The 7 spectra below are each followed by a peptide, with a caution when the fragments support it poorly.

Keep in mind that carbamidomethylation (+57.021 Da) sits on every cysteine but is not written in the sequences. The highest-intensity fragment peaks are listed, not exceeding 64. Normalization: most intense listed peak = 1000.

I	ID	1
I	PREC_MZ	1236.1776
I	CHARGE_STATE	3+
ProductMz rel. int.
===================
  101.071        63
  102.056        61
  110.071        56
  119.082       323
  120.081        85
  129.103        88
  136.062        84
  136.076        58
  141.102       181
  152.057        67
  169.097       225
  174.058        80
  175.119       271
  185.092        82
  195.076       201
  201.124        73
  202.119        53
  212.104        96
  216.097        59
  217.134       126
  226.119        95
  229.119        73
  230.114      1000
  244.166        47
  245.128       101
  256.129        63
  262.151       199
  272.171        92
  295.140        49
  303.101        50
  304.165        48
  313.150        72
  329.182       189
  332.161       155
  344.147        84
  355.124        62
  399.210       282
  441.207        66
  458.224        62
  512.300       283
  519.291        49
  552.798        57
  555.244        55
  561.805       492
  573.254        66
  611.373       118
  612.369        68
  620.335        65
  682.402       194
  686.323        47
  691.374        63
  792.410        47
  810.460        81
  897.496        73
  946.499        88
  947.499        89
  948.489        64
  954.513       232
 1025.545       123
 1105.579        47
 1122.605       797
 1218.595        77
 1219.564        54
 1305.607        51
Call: not identified
Measured neutral mass: 3705.511 Da

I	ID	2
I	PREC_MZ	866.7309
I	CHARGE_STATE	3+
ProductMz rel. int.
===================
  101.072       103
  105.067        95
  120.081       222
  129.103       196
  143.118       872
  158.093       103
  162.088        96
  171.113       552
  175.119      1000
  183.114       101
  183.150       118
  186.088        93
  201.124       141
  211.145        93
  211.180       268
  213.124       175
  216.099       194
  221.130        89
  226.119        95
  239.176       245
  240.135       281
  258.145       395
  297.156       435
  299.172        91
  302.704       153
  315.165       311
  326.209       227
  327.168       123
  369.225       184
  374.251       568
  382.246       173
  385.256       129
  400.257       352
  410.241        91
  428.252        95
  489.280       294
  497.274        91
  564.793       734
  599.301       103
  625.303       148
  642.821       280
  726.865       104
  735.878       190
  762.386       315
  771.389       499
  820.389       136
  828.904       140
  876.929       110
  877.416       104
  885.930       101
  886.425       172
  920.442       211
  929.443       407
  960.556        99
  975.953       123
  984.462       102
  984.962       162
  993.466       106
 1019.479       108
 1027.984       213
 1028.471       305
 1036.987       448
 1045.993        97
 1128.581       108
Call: GLSGLSQSNDASVSS[Phospho]PAAERDDAKR (confidence 0.95); or GLSGLSQSNDASVS[Phospho]SPAAERDDAKR (confidence 0.05)
Positional isomers that this scan does not fully resolve.
Error: -0.4 ppm
Matched intensity: 64%
Cleavages seen: 8 of 24
Measured neutral mass: 2597.171 Da
Peaks accounted for (first sequence):
101.072 → Imm-Q
143.118 → a2
158.093 → y1-NH3
171.113 → b2
175.119 → y1
183.114 → internal LS-H2O
201.124 → internal LS
216.099 → internal SQ
240.135 → b3-H2O
258.145 → b3
297.156 → b4-H2O
315.165 → b4
374.251 → y3
400.257 → a5
410.241 → b5-H2O
428.252 → b5
489.280 → y4
497.274 → b6-H2O
564.793 → y10++
599.301 → y11-H3PO4++
642.821 → y12-H3PO4++
735.878 → y14-H3PO4++
771.389 → y15-H3PO4++
828.904 → y16-H3PO4++
885.930 → y17-H3PO4++
886.425 → y17-H3PO4++ isotope
929.443 → y18-H3PO4++
993.466 → y19-H3PO4++
1036.987 → y20-H3PO4++
1128.581 → y10

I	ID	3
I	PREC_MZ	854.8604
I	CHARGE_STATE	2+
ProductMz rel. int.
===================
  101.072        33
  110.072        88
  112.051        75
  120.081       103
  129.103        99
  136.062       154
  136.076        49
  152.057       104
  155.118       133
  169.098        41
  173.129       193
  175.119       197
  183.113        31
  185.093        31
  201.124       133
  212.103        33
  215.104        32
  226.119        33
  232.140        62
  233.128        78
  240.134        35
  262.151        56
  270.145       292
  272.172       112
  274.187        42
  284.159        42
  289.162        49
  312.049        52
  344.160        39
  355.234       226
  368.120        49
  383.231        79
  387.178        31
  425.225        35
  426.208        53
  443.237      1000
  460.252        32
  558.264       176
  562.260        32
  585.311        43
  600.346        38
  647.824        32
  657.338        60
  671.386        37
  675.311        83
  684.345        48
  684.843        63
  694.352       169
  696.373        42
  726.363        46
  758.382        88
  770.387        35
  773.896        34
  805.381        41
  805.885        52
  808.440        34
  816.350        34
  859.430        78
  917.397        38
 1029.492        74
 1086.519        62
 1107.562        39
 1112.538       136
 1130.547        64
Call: TVS[Phospho]ITS[Phospho]TTTVDPNGR (confidence 0.65); or TVS[Phospho]ITST[Phospho]TTVDPNGR (confidence 0.20); or TVS[Phospho]IT[Phospho]STTTVDPNGR (confidence 0.05)
Positional isomers that this scan does not fully resolve.
Measured neutral mass: 1707.706 Da
Peaks accounted for (first sequence):
173.129 → a2
175.119 → y1
183.113 → b2-H2O
201.124 → b2
212.103 → internal PN
215.104 → internal VD
232.140 → y2
270.145 → b3-H3PO4
368.120 → b3
383.231 → b4-H3PO4
425.225 → y4-H2O
426.208 → y4-NH3
443.237 → y4
558.264 → y5
657.338 → y6
758.382 → y7
859.430 → y8
1029.492 → y10-H3PO4
1130.547 → y11-H3PO4

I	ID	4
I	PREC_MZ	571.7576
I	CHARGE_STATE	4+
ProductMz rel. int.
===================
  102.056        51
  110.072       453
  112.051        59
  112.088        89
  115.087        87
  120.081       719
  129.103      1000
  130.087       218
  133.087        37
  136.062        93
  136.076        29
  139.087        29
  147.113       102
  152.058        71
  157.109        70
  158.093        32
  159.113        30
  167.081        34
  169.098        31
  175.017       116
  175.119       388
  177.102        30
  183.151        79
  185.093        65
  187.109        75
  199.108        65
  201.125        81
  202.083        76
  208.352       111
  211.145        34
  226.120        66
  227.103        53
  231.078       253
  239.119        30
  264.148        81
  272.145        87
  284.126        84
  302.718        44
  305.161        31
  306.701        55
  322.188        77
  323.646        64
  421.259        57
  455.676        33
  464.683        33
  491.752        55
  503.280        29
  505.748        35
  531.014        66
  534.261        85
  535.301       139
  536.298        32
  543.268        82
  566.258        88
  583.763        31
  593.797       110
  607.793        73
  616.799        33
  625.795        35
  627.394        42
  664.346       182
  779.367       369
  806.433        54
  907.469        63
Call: none found
Measured neutral mass: 2283.001 Da

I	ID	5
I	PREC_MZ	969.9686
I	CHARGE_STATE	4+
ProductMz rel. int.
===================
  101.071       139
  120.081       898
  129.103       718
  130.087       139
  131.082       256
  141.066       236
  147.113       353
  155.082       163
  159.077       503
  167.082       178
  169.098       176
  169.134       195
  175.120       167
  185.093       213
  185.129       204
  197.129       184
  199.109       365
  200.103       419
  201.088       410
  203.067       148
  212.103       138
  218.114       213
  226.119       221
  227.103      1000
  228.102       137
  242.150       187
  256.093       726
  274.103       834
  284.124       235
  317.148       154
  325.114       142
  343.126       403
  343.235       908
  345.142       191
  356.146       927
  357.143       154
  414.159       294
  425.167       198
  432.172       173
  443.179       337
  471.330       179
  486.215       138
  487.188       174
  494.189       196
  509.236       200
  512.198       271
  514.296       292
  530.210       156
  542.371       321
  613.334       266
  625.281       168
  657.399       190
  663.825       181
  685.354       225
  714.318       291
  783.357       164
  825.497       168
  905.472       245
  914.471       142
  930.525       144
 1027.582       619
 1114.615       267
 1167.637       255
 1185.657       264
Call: none found
Measured neutral mass: 3875.845 Da

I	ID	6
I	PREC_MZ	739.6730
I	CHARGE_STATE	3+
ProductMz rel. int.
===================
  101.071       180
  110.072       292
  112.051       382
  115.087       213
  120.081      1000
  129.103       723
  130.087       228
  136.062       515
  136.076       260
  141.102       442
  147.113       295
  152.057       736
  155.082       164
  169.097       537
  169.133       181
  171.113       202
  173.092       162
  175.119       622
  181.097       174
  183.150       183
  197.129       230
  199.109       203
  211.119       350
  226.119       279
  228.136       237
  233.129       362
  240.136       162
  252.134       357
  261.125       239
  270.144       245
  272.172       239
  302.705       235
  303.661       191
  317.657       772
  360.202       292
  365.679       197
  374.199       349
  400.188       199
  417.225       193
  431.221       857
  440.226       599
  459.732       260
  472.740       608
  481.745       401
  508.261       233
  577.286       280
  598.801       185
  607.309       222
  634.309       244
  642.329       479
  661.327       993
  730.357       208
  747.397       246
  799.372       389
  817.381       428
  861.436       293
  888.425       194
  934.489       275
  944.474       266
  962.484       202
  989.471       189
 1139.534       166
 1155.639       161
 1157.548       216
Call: ARPDHGLNTPATASS[Phospho]PTSNSR (confidence 0.95)
Error: +0.0 ppm
Matched intensity: 55%
Cleavages seen: 8 of 20
Measured neutral mass: 2215.997 Da
Peaks accounted for:
110.072 → Imm-H
141.102 → internal PA-CO
155.082 → internal AT-H2O
169.097 → internal PA
171.113 → internal GL
173.092 → internal AT
175.119 → y1
181.097 → internal TP-H2O
199.109 → internal TP
211.119 → b2-NH3
228.136 → internal LN
252.134 → internal TPA-H2O
270.144 → internal TPA
317.657 → b6++
374.199 → b7++
400.188 → internal PTSN
431.221 → b8++
440.226 → b4
472.740 → b9-H2O++
481.745 → b9++
577.286 → b5
607.309 → b12-H2O++
634.309 → b6
661.327 → y6
747.397 → b7
817.381 → y8-H3PO4
861.436 → b8
888.425 → y9-H3PO4
934.489 → a9
944.474 → b9-H2O
962.484 → b9
989.471 → y10-H3PO4
1157.548 → y12-H3PO4

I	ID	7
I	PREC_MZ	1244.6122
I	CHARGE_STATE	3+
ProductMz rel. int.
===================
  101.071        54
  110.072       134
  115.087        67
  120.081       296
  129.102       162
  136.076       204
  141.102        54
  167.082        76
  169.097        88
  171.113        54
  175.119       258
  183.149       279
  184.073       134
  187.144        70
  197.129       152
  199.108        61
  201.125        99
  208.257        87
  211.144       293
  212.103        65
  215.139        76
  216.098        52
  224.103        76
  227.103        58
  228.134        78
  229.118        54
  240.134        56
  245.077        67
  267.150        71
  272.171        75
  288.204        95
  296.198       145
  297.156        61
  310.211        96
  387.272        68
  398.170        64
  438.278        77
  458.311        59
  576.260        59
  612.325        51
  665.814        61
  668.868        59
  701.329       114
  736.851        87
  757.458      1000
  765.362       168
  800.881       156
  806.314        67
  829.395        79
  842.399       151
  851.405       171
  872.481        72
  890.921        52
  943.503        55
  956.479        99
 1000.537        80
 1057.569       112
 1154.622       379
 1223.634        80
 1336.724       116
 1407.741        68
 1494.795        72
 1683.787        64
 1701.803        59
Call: unknown
Measured neutral mass: 3730.815 Da

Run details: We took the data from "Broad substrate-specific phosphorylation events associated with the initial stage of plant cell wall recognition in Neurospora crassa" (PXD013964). In terms of species, the sample is from Neurospora crassa. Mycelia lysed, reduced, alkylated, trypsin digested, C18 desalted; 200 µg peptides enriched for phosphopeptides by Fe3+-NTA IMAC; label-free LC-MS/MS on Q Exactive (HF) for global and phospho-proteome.